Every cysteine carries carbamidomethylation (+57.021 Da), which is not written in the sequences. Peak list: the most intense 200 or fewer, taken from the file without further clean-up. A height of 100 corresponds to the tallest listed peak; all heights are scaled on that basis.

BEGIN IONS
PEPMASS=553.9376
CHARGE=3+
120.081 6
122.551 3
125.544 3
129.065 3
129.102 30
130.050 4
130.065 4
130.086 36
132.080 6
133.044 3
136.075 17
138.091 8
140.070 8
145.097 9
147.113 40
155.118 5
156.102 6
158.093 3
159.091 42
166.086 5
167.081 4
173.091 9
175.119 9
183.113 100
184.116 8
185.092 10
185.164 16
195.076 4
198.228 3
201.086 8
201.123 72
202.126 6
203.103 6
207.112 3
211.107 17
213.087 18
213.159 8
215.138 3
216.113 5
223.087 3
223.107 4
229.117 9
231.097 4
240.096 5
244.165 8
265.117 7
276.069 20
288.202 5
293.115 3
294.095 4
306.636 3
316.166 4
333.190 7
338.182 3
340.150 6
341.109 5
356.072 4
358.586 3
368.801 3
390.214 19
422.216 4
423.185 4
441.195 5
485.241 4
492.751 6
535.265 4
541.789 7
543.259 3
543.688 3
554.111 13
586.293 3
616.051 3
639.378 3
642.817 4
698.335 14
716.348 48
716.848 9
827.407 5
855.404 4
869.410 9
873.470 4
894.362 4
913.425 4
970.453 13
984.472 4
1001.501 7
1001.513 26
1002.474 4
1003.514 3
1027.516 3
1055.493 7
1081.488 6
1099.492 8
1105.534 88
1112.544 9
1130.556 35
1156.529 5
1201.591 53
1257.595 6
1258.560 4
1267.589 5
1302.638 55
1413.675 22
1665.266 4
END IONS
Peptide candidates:
- EVETAEQRPTEGWK, probability 99%
PTMs: none
Formula: C71H110N20O26
Calculated monoisotopic mass: 1658.7900 Da
Share of listed intensity explained: 51%
Cleavages seen: 8 of 13
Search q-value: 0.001
Measured neutral mass: 1658.791 Da
Residues the ladder does not order: E1-V2, Q7-E11
Peaks accounted for: 147.113 (y1 +K), 333.190 (y2 +W), 390.214 (y3 +G), 1001.513 (y8), 1130.556 (y9 +E), 1201.591 (y10 +A), 1302.638 (y11 +T), 716.348 (y12(2+) +E), 229.117 (b2 +EV), 129.102 (y1-18), 130.086 (y1-17), 316.166 (y2-17), 492.751 (y8-17(2+)), 1112.544 (y9-18), 642.817 (y11-18(2+)), 1413.675 (y12-18), 211.107 (b2-18), 340.150 (b3-18), 441.195 (b4-18), 201.123 (a2), 145.097 (internal-TA-28), 173.091 (internal-TA), 201.086 (internal-AE), 203.103 (internal-ET-28), 213.087 (internal-ET-18), 231.097 (internal-ET), 159.091 (immonium W), 202.126 (a2 M+1), 716.848 (y12(2+) M+1)

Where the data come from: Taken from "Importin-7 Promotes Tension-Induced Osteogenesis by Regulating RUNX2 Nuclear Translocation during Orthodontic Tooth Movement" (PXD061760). The material is from Rattus norvegicus. Conditions of this sample: material: bone marrow mesenchymal stem cells (lysate); pull-down: anti-IPO7 antibody; extract: immunoprecipitate. The digesting enzyme was trypsin. Acquisition instrument: Q Exactive. Fragments with a clear isotope pattern were recalculated as singly charged ions.